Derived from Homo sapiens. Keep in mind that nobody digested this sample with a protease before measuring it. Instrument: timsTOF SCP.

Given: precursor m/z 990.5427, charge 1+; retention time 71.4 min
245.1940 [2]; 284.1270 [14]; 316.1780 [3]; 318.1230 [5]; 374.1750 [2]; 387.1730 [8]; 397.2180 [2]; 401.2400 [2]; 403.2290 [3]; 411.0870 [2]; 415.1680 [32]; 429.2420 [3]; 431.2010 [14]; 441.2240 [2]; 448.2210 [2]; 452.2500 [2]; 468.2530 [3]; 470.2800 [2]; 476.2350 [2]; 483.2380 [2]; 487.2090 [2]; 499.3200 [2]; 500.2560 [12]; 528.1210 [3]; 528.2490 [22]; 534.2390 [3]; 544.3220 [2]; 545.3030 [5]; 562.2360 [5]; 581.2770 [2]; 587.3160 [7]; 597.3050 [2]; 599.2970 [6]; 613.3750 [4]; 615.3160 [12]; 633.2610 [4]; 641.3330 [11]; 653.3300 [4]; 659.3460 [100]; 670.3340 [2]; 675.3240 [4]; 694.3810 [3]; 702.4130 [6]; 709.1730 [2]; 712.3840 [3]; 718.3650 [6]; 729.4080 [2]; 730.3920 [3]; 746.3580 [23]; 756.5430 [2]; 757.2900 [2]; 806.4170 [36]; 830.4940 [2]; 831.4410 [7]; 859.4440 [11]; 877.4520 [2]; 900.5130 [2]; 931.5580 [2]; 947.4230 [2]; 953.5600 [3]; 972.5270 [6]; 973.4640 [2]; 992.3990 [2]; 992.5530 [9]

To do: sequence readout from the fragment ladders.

Charge 1+ and m/z 990.5427 put the neutral mass of the precursor at 989.535 Da.

From the C-terminus, the y series, with water plus one proton (19.018) as its origin:
y ion 659.3460: +640.3282 = unidentified residues
y ion 806.4170: +147.0710 = F
y ion 877.4520: +71.0350 = A
Step from the last y ion to MH+: 113.09 = L/I

b fragments, read from the N-terminus, starting with one proton (1.007):
b ion 615.3160: +614.3087 = unidentified residues
b ion 746.3580: +131.0420 = M
b ion 859.4440: +113.0860 = L/I
The whole peptide (MH+ - H2O) lies 113.09 above the last b ion, matching L/I

Between the cleavages of b 615.3160 and y 659.3460, by the precursor mass: 283.11 = unidentified residues

The steps fix LAF<gap 283.11>MLL, where a mass stands for residues that they leave open. Each L may be isoleucine.

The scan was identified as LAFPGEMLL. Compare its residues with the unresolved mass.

283.11 Da is PGE, whose residues add up to 283.117.
The peptide's calculated mass is 989.526 Da.

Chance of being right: 0.99
Peak identities:
659.3460  y6
806.4170  y7
877.4520  y8
615.3160  b6
746.3580  b7
859.4440  b8
641.3330  y6-H2O
597.3050  b6-H2O
587.3160  a6
718.3650  a7
831.4410  a8
972.5270  prec-H2O
284.1270  int PGE
374.1750  int EML
415.1680  int PGEM
431.2010  int FPGE
528.2490  int PGEML